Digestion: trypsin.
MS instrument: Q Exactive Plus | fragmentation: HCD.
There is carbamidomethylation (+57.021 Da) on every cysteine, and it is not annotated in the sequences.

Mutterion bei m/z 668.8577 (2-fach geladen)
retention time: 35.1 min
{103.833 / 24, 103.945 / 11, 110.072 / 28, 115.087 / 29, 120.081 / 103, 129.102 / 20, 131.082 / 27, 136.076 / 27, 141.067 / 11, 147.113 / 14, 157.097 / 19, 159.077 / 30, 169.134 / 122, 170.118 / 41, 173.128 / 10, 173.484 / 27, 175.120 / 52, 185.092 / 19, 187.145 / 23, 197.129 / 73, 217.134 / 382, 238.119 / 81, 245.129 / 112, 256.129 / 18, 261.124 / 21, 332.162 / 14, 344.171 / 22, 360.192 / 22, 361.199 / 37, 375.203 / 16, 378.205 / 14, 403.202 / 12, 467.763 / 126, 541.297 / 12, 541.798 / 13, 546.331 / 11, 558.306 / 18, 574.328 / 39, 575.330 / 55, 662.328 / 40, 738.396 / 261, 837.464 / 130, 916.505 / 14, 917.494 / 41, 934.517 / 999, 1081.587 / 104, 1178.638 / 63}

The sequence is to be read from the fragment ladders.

The precursor at m/z 668.8577, charge 2+, has a neutral mass of 1335.701 Da.

y ladder from the C-terminus, baseline water + proton = 19.018:
y1 175.120: +156.102 = R
y2 361.199: +186.079 = W
y 575.330: +214.131 = maybe L/I + T; order not shown
y 738.396: +163.066 = Y
y 837.464: +99.068 = V
y 934.517: +97.053 = P
y 1081.587: +147.070 = F
y 1178.638: +97.051 = P
MH+ exceeds the last y ion by 158.07, corresponding to maybe A + S, or G + T; order not shown

Starting from a proton (1.007), the b series reads from the N-terminus:
b2 159.077: +158.070 = maybe A + S, or G + T; order not shown
b3 256.129: +97.052 = P
b4 403.202: +147.073 = F

These singly charged ions give only part of the sequence: [gap 158.070]PFPVY[gap 214.131]WR.

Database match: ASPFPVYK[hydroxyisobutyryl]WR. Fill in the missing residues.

Gap 158.070 -> AS (158.069)
Gap 214.131 -> K[hydroxyisobutyryl] (214.132)
Peptide mass: 1335.698 Da (calculated).

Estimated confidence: 90%
Ion assignments: 120.081 imm(F), 131.082 a2, 136.076 imm(Y), 141.067 b2-H2O, 157.097 SP-CO internal, 159.077 b2, 169.134 PV-CO internal, 175.120 y1, 185.092 SP internal, 197.129 PV internal, 217.134 PF-CO internal, 238.119 b3-H2O, 245.129 PF internal, 256.129 b3, 332.162 SPF internal, 344.171 y2-NH3, 360.192 PVY internal, 361.199 y2, 375.203 a4, 378.205 YK[hydroxyisobutyryl] internal, 403.202 b4, 467.763 y6^2+, 541.297 y7^2+, 541.798 y7^2+ 13C, 558.306 y3-NH3, 574.328 PVYK[hydroxyisobutyryl] internal, 575.330 y3, 738.396 y4, 837.464 y5, 917.494 y6-NH3, 934.517 y6, 1081.587 y7, 1178.638 y8